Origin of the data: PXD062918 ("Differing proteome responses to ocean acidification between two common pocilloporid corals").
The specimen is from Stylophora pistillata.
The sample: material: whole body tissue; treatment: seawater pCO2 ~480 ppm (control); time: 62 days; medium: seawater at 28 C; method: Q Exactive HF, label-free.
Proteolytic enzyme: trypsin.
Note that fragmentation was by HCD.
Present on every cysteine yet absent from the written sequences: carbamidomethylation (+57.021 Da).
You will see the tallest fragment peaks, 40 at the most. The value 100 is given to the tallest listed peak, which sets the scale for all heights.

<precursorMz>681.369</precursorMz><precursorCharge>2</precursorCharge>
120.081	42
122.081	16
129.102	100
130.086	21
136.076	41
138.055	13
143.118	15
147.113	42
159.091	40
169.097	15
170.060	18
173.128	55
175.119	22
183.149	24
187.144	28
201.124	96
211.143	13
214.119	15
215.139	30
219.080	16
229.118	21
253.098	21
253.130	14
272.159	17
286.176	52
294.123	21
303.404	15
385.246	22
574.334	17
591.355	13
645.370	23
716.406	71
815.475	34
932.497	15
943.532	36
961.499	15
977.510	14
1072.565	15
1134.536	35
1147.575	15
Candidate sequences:
#1 SIAM(ox)QVAASLAQR (90%)
Modifications: oxidation on M4
Molecular formula: C56H100N18O19S
Monoisotopic mass: 1360.7133 Da
Explained intensity: 34%
Bond coverage: 8 of 12
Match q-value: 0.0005
Taxon: Stylophora pistillata
Observed mass: 1360.723 Da
Explained peaks: a2 = 173.13, y1 = 175.12, b2 = 201.12, b3 = 272.16, y5 = 574.33, y6 = 645.37, y7 = 716.41, y8 = 815.48, y9 = 943.53, y10-H2O = 1072.57